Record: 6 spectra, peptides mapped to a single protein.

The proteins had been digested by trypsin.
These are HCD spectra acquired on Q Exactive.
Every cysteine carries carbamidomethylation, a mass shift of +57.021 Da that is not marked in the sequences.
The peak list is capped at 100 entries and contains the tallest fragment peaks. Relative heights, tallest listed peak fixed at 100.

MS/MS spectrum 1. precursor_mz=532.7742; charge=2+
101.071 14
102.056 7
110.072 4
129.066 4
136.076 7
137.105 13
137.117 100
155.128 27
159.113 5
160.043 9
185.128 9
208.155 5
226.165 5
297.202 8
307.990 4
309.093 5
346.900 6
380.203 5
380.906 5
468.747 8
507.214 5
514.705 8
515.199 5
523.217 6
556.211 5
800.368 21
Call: GAK[Label:13C(6)15N(2)]DCVEAAK[Label:13C(6)15N(2)]
Probability: 0.99
Identified fragments: [(101.071, "a(2)"), (102.056, "immonium E"), (129.066, "b(2)"), (137.117, "y(1)-H2O"), (155.128, "y(1)"), (208.155, "y(2)-H2O"), (226.165, "y(2)"), (297.202, "y(3)"), (380.203, "b(4)"), (468.747, "y(8)++"), (800.368, "y(7)")]

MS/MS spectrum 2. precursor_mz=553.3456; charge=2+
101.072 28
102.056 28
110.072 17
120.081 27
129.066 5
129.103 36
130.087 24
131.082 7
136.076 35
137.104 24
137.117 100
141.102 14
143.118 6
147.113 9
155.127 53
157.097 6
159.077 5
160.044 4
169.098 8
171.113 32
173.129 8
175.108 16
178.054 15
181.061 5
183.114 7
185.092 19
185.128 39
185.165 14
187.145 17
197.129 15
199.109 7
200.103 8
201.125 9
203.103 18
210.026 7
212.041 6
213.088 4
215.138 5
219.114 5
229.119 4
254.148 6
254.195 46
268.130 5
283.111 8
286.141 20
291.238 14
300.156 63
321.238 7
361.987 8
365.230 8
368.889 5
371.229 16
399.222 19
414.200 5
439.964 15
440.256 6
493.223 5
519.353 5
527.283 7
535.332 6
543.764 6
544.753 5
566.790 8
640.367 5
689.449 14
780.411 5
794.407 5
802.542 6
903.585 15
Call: TTTIAVEVK[Label:13C(6)15N(2)]K[Label:13C(6)15N(2)]
Probability: 0.99
Identified fragments: [(102.056, "immonium E"), (137.117, "y(1)-H2O"), (155.127, "y(1)"), (175.108, "a(2)"), (185.092, "b(2)-H2O"), (203.103, "b(2)"), (286.141, "b(3)-H2O"), (291.238, "y(2)"), (399.222, "b(4)-H2O"), (519.353, "y(4)"), (689.449, "y(6)"), (802.542, "y(7)"), (903.585, "y(8)")]

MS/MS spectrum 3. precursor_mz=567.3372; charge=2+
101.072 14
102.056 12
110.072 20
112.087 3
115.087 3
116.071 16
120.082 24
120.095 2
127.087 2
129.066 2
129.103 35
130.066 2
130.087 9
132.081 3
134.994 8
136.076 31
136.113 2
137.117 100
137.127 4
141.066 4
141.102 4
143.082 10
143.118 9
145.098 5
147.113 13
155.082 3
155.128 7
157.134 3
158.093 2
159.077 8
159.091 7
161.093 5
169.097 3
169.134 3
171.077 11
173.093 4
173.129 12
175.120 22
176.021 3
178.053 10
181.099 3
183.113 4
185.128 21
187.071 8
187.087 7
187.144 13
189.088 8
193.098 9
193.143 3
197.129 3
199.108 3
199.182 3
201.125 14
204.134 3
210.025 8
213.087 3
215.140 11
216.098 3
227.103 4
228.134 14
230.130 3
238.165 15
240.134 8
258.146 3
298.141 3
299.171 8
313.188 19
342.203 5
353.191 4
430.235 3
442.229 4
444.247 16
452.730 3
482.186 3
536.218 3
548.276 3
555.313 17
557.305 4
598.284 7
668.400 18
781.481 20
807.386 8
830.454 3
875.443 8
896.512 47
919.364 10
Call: TK[Label:13C(6)15N(2)]DLIIEQR[Label:13C(6)15N(4)]
Probability: 0.99
Identified fragments: [(101.072, "immonium Q"), (102.056, "immonium E"), (185.128, "y(1)"), (238.165, "b(2)"), (313.188, "y(2)"), (353.191, "b(3)"), (442.229, "y(3)"), (555.313, "y(4)"), (668.400, "y(5)"), (781.481, "y(6)"), (896.512, "y(7)")]

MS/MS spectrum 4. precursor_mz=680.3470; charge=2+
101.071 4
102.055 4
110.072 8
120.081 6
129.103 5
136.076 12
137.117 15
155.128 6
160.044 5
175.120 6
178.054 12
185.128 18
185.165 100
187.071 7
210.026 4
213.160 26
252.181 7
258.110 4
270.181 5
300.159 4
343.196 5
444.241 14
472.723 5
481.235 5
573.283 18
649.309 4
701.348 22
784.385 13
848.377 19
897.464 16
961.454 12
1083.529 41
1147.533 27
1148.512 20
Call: LVGEIM[Oxidation]QETGTR[Label:13C(6)15N(4)]
Probability: 0.99
Identified fragments: [(101.071, "immonium Q"), (102.055, "immonium E"), (185.128, "y(1)"), (185.165, "a(2)"), (187.071, "internal-GE"), (213.160, "b(2)"), (258.110, "internal-QE"), (270.181, "b(3)"), (343.196, "y(3)"), (444.241, "y(4)"), (472.723, "y(8)-NH3++"), (481.235, "y(8)++"), (573.283, "y(5)"), (701.348, "y(6)"), (784.385, "y(7)-CH4SO"), (848.377, "y(7)"), (897.464, "y(8)-CH4SO"), (961.454, "y(8)"), (1083.529, "y(10)-CH4SO"), (1147.533, "y(10)")]

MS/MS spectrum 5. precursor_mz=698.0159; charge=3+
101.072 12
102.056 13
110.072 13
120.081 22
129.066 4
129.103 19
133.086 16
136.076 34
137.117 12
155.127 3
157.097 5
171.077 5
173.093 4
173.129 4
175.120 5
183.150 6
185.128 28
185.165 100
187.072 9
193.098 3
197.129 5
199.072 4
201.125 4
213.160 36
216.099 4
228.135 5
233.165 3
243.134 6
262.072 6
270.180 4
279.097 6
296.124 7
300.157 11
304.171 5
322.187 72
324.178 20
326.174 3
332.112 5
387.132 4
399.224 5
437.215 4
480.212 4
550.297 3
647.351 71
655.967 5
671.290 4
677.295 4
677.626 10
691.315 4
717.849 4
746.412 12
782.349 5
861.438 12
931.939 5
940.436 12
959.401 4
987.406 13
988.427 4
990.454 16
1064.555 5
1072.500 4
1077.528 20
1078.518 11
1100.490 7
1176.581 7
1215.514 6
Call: IVGELEQM[Oxidation]VSEDVPLDHR[Label:13C(6)15N(4)]
Probability: 0.99
Identified fragments: [(101.072, "immonium Q"), (102.056, "immonium E"), (110.072, "immonium H"), (129.103, "internal-VG-CO"), (157.097, "internal-VG"), (185.128, "y(1)"), (185.165, "a(2)"), (187.072, "internal-GE"), (197.129, "internal-VP"), (213.160, "b(2)"), (243.134, "internal-EL"), (270.180, "b(3)"), (300.157, "internal-GEL"), (322.187, "y(2)"), (324.178, "y(5)++"), (326.174, "internal-PLD"), (332.112, "internal-SED"), (399.224, "b(4)"), (437.215, "y(3)"), (550.297, "y(4)"), (647.351, "y(5)"), (746.412, "y(6)"), (782.349, "y(13)-NH3++"), (861.438, "y(7)"), (931.939, "y(16)-NH3++"), (940.436, "y(16)++"), (1077.528, "y(9)"), (1176.581, "y(10)")]

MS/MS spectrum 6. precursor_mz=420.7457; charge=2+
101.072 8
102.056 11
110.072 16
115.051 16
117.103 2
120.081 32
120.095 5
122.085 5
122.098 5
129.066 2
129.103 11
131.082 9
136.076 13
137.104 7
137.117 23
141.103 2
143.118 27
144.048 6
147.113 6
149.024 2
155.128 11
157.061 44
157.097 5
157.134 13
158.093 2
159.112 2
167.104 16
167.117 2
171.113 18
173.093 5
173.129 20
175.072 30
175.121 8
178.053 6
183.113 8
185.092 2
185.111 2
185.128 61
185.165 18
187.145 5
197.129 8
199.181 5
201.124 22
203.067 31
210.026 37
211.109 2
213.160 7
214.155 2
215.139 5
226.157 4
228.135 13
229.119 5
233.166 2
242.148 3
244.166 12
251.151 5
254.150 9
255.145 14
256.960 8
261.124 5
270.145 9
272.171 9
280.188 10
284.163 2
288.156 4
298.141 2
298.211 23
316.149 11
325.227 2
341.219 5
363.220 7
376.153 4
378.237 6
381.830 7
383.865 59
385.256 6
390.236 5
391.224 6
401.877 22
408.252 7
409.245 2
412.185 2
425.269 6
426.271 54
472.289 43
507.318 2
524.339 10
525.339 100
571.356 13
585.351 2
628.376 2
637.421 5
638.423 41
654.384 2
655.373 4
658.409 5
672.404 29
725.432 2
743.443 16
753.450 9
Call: SDIVQLR[Label:13C(6)15N(4)]
Probability: 0.99
Identified fragments: [(101.072, "immonium Q"), (167.117, "y(1)-H2O"), (175.072, "a(2)"), (185.128, "y(1)"), (203.067, "b(2)"), (288.156, "a(3)"), (298.141, "b(3)-H2O"), (298.211, "y(2)"), (316.149, "b(3)"), (341.219, "internal-IVQ"), (409.245, "y(3)-NH3"), (426.271, "y(3)"), (525.339, "y(4)"), (638.423, "y(5)"), (753.450, "y(6)")]

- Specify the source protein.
  Vigilin (HDLBP, Q00341, Homo sapiens).

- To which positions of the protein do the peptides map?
  LVGEIMQETGTR (244-255), TTTIAVEVKK (295-304), TKDLIIEQR (509-517), SDIVQLR (551-557), GAKDCVEAAK (851-860), IVGELEQMVSEDVPLDHR (1120-1137).

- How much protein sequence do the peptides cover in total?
  66/1268 residues (5%).